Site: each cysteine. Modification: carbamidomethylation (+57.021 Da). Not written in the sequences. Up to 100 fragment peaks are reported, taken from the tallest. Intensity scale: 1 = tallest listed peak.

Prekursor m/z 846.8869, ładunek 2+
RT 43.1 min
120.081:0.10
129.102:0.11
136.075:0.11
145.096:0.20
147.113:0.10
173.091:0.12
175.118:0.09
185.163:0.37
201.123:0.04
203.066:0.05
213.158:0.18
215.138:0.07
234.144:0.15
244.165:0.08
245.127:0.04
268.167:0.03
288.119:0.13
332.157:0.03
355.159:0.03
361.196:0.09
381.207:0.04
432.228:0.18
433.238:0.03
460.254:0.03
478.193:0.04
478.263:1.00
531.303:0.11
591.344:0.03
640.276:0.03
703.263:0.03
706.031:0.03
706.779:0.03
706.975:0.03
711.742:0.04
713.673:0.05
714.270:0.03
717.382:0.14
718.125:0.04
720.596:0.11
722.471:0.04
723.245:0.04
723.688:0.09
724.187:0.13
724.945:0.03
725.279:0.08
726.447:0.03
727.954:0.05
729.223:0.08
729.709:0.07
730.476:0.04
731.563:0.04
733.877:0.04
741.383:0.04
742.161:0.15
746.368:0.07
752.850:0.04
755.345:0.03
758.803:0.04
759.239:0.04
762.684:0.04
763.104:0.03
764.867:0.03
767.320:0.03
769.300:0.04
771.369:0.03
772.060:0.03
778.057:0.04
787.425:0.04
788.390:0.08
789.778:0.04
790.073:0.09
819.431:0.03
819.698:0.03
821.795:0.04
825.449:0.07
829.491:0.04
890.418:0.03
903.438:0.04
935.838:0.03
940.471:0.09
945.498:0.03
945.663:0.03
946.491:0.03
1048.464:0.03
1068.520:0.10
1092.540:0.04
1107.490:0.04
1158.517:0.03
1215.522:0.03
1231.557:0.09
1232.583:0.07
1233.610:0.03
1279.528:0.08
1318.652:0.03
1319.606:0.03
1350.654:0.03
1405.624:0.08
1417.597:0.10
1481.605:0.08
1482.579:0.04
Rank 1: TADSSYQDSFIPFSK [fairly high]
Mods: none
Chemical formula: C76H109N17O27
Bonds covered: 11 of 14
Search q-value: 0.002
Protein match: Probable metallo-hydrolase YhfI (yhfI, O07607)
Position in protein: 153-167
Taxon: Bacillus subtilis
Residues the ladder does not order: T1-A2, S5-Y6, S9-F10
Peak annotations: 120.081 is imm(F) | 129.102 is y1-H2O | 136.075 is imm(Y) | 145.096 is a2 | 147.113 is y1 | 173.091 is b2 | 234.144 is y2 | 288.119 is b3 | 332.157 is internal PFS | 381.207 is y3 | 460.254 is y4-H2O | 478.193 is internal QDSF | 478.263 is y4 | 591.344 is y5 | 825.449 is y7 | 940.471 is y8 | 1068.520 is y9 | 1215.522 is b11 | 1318.652 is y11

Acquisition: Species: Bacillus subtilis. Conditions of this sample: strain: NCIB3610. Digestion protease: trypsin. Spectrometer: Q Exactive.